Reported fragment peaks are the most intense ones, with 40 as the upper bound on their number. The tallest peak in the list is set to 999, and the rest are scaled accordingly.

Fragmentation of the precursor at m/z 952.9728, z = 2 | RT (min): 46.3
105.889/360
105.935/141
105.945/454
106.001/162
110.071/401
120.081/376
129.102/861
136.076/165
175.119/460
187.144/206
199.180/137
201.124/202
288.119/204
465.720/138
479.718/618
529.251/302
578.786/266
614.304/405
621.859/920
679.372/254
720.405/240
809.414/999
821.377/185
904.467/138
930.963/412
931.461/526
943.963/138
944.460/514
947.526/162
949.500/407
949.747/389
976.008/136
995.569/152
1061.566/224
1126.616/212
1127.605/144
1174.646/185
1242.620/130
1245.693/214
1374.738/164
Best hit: TADMEDVMQRVINNLR (fairly high, 90%)
Modified residues: none | Calculated monoisotopic mass: 1903.9244 Da | Precursor mass error: +3.5 ppm | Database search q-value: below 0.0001 | Neutral mass: 1903.931 Da | Residues the ladder does not order: T1-D3, M4-E5, V7-L15
Peak annotations: y1+ = 175.12; b3+ = 288.12; y10++ = 621.86; y11++ = 679.37; y13++ = 809.41; precursor-H2O++ = 943.96; precursor-NH3++ = 944.46; y8-NH3+ = 995.57; y9-NH3+ = 1126.62

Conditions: Material from Akkermansia muciniphila ATCC BAA-835 was analysed. The sample: strain: MucT (ATCC BAA-835); material: cells; medium: basal medium; treatment: vehicle control; time: 21 h. enzyme=trypsin. Setup: Orbitrap Exploris 480, HCD.